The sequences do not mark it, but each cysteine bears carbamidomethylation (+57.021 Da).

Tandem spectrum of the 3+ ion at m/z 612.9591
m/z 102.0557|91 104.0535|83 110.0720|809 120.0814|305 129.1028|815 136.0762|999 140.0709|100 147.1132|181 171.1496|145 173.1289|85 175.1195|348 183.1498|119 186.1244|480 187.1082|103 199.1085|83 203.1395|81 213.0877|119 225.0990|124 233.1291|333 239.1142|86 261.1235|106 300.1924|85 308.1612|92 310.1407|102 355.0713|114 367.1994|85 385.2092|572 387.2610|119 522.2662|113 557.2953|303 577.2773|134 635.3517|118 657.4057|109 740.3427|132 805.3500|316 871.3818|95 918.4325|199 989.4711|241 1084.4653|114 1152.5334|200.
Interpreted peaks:
* 175.12 = y1 +R
* 805.35 = y6
* 918.43 = y7 +I
* 989.47 = y8 +A
* 1152.53 = y9 +Y
* 261.12 = b2 +PY
* 233.13 = a2
* 187.11 = int. VS
* 225.10 = int. SH
* 102.06 = Imm-E
* 110.07 = Imm-H
* 136.08 = Imm-Y
Peptide matches:
#1 PYTVSHYAIGEEWER (0.99)
Modifications: none
Molecular formula: C84H117N21O26
Mass error: +4.1 ppm
Intensity explained: 44%
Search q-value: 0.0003
From protein: Fibronectin (FN1, Q28377)
Measured neutral mass: 1835.855 Da
Order not shown by the fragments: P1-Y2, T3-H6, G10-E14

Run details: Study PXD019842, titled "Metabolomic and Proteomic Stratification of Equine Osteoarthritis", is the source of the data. The sample analysed here came from Equus caballus. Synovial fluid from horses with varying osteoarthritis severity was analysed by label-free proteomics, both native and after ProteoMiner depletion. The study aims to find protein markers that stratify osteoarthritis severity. Sample conditions: material: synovial fluid; extract: ProteoMiner depleted. Digestion of the proteins employed trypsin. Spectra from Q Exactive.